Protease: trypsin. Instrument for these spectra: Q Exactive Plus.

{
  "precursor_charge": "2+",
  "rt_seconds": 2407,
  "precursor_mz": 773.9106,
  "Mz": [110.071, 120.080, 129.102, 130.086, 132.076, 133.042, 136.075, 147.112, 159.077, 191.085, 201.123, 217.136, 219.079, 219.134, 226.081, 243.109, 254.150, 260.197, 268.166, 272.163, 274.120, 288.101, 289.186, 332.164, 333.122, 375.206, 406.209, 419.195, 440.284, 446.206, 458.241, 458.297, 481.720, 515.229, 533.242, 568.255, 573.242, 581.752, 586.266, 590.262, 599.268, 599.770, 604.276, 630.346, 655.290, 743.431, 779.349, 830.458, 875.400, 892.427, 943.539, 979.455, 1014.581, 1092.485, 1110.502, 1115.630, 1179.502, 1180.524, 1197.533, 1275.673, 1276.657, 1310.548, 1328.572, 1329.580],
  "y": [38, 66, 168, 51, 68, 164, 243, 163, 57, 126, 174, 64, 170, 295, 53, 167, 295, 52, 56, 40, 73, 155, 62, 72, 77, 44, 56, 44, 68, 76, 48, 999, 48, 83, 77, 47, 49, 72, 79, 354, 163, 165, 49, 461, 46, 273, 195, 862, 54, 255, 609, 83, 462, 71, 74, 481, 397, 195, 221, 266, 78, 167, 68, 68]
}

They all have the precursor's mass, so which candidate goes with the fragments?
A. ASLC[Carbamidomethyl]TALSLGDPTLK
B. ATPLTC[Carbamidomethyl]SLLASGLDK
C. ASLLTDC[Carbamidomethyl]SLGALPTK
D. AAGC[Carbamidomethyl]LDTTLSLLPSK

Option A, ASLC[Carbamidomethyl]TALSLGDPTLK.

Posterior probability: 99%
Annotation:
129.102,y1-H2O
130.086,y1-NH3
133.042,Imm-C(cam)
147.112,y1
159.077,b2
201.123,internal-SL
254.150,b3-H2O
260.197,y2
272.163,b3
274.120,internal-LC[Carbamidomethyl]
333.122,internal-C[Carbamidomethyl]TA
440.284,y4-H2O
446.206,internal-LC[Carbamidomethyl]TA
458.297,y4
515.229,b5-H2O
533.242,b5
586.266,b6-H2O
604.276,b6
630.346,y6
743.431,y7
830.458,y8
943.539,y9
1014.581,y10
1115.630,y11
1275.673,y12